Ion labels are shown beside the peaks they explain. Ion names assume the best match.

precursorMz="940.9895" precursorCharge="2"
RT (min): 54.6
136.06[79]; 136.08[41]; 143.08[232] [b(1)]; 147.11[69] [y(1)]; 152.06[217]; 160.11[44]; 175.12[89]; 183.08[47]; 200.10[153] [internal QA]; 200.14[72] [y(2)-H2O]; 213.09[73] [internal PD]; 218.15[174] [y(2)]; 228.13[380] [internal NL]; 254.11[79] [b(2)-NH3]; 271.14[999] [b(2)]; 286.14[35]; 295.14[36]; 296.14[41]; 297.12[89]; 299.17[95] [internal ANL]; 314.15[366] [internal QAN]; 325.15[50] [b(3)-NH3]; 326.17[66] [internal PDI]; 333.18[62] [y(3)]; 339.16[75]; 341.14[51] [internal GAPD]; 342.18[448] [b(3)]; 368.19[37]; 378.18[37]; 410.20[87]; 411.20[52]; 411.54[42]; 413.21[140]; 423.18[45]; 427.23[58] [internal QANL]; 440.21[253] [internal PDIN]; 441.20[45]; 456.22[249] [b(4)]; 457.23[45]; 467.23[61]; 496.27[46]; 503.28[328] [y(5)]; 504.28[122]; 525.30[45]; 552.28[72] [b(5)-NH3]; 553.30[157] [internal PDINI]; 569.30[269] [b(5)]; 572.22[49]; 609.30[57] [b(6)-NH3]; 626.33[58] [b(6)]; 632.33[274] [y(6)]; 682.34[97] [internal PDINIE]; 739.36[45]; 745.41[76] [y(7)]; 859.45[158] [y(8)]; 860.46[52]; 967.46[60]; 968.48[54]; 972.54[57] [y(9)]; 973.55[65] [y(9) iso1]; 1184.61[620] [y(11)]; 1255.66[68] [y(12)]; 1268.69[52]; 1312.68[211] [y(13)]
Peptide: (carb)-VQANLGAPDINIEGLDAK
Confidence: high, 99%
Competing matches: none found
Modifications: carbamylation on the N-terminus | Elemental formula: C80H133N23O29 | From protein: Neuroblast differentiation-associated protein AHNAK (AHNAK, Q09666) | Position in protein: 5164-5181 | Taxon: Homo sapiens

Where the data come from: The sample derives from Homo sapiens. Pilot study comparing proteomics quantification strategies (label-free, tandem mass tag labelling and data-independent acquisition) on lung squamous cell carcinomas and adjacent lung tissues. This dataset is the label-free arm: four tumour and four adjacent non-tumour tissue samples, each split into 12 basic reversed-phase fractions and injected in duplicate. Recorded for this sample: material: lung tissue; clinical group: lung squamous cell carcinoma tumor; method: label-free LC-MS/MS, Q Exactive, basic reversed-phase fractionation; fraction: bRPLC fraction 05. Peptides were generated by digestion with trypsin. Fragmentation technique: HCD.